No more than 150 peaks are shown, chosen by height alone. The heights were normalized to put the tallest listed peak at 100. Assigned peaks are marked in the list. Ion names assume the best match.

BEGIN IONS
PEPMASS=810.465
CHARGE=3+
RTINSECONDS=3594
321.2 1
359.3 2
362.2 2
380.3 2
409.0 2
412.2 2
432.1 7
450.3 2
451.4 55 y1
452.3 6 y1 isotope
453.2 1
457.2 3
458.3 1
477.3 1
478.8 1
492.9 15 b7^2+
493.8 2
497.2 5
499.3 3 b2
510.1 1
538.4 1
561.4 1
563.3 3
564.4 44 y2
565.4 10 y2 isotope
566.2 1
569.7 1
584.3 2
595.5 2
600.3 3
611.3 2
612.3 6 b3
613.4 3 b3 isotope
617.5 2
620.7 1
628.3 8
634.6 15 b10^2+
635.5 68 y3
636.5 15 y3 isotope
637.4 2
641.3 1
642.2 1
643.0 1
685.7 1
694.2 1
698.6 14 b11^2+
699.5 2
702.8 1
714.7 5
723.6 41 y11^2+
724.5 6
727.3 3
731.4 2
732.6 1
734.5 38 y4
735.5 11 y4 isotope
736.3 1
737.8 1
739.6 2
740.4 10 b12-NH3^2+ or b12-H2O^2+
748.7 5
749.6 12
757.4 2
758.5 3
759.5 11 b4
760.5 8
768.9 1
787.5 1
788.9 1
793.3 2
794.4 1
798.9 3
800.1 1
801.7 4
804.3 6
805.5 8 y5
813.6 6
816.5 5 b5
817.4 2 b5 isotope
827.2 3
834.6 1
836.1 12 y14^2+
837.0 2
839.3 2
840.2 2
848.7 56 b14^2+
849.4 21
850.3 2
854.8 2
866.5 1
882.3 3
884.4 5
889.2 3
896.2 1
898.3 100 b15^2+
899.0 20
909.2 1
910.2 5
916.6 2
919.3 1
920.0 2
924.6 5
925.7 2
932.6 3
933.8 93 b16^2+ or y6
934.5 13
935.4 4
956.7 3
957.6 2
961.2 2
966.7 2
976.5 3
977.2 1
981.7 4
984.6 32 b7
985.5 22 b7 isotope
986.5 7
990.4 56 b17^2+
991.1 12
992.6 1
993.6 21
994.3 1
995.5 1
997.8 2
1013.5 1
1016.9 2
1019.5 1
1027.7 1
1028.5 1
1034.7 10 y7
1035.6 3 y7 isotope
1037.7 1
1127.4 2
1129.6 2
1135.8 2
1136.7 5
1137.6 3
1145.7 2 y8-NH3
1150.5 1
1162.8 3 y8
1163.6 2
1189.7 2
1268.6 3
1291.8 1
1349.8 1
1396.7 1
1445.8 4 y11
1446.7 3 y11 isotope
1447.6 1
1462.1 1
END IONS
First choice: [TMTpro]-GHLFGPAPGEQTQAVAIK[TMTpro]
Estimated confidence: 0.99
Molecular formula: C98[13C]14H179N25[15N]4O30 | Calculated mass: 2428.3724 Da | Bonds covered: 12 of 17 | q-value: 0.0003 | From protein: Tyrosine-protein kinase transmembrane receptor ROR2 (ROR2, Q01974) | Organism: Homo sapiens | Measured neutral mass: 2428.373 Da | Residues the ladder does not order: G1-H2, P6-A7, P8-E10, T12-Q13

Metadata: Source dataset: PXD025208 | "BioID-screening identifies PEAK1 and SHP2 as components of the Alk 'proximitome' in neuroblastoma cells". Sample from Homo sapiens. Streptavidin pull-down of biotinylated proteins, on-bead LysC/trypsin digestion, TMTpro 16-plex labelling, high-pH reversed-phase fractionation into 5 fractions; nanoLC C18 on Orbitrap Fusion Lumos, SPS-MS3 reporter quantitation. Sample conditions: strain: neuroblastoma cell line expressing inducible ALK-BirA*; material: cells; extract: streptavidin pull-down of biotinylated proteins. Protease used: trypsin. Recorded with CID fragmentation (instrument: Orbitrap Fusion Lumos). MS2 resolution: low (0.5 m/z tolerance).